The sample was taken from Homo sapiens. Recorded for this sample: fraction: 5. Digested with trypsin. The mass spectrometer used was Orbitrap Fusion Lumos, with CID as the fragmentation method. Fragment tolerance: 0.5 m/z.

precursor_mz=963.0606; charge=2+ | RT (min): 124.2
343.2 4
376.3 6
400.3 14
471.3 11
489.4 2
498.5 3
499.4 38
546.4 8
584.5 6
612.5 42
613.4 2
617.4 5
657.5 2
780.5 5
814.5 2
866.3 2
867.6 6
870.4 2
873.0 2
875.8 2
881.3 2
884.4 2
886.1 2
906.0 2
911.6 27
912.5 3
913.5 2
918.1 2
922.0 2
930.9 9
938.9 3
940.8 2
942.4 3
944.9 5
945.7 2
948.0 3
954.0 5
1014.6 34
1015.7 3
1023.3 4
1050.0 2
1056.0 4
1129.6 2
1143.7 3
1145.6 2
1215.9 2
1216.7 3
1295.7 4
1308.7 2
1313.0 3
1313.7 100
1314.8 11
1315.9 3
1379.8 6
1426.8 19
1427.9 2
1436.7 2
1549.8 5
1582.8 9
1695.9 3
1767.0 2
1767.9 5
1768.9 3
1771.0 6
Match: (+229.16)-LGVIPSDFSYAGLK(+229.16)
Reliability: 99%
Also possible: nothing close
Modifications: a TMT 6/10/11-plex tag on the N-terminus and a TMT 6/10/11-plex tag on K14 | Molecular formula: C85[13C]8H147N17[15N]2O24 | Calculated mass: 1924.1075 Da | Precursor mass error: -0.5 ppm | Intensity explained: 80% | Bond coverage: 13 of 13 | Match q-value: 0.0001
Peak assignments:
343.2  b1
376.3  y1
400.3  b2
471.3  a3 or y2-H2O
489.4  y2
499.4  b3
546.4  y3
584.5  a4
612.5  b4
613.4  b4 M+1
617.4  y4
780.5  y5
867.6  y6
911.6  b7
912.5  b7 M+1
954.0  p-H2O 2+
1014.6  y7
1015.7  y7 M+1
1129.6  y8
1145.6  b9
1216.7  y9
1295.7  y10-H2O
1308.7  b10
1313.7  y10
1314.8  y10 M+1
1379.8  b11
1426.8  y11
1427.9  y11 M+1
1436.7  b12
1549.8  b13
1582.8  y13